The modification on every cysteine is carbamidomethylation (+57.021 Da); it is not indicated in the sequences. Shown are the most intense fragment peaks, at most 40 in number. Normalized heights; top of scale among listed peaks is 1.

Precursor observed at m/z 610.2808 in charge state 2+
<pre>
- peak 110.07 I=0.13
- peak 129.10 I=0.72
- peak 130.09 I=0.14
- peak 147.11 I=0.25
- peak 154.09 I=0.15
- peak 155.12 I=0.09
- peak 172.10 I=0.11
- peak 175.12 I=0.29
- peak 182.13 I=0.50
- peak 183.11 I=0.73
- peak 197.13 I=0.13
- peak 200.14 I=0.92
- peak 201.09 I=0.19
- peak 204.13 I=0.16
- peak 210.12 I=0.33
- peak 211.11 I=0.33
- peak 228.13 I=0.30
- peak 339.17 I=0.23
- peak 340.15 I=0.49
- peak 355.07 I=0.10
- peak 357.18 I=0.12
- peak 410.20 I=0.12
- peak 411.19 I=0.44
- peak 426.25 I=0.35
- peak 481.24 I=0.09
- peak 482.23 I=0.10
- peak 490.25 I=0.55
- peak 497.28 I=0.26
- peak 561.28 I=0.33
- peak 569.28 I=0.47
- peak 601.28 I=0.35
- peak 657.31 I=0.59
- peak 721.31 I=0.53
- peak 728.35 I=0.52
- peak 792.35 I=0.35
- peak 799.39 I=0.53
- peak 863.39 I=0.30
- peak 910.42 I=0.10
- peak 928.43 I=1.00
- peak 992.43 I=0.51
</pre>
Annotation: y1 = 175.12; y4 = 490.25; y5 = 561.28; y6 = 721.31; y7 = 792.35; y8 = 863.39; y9 = 992.43; b2 = 228.13; b3 = 357.18; y4-CH4SO = 426.25; y5-CH4SO = 497.28; y6-CH4SO = 657.31; y7-CH4SO = 728.35; y8-CH4SO = 799.39; y9-CH4SO = 928.43; b2-H2O = 210.12; b2-NH3 = 211.11; b3-H2O = 339.17; b3-NH3 = 340.15; b4-H2O = 410.20; b4-NH3 = 411.19; b5-H2O = 481.24; b5-NH3 = 482.23; a2 = 200.14; precursor-H2O++ = 601.28; internal-EA = 201.09
Best match: QVEAACAPAM(+15.99)R
Estimated probability: 0.99
PTMs: oxidation on M10
Calculated mass: 1218.5485 Da
Mass error: -1.2 ppm
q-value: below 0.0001
Order taken from the database: Q1-V2, P8-M10

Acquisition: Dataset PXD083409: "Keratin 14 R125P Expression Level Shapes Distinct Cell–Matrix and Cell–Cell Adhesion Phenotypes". Sample organism: Homo sapiens. Sample details: material: integrin adhesion complexes from keratinocytes; time: 72 h culture; extract: DTBP-crosslinked integrin adhesion complex isolation, in-gel trypsin digestion. Protein digestion was performed with trypsin. The instrument used was Q Exactive HF.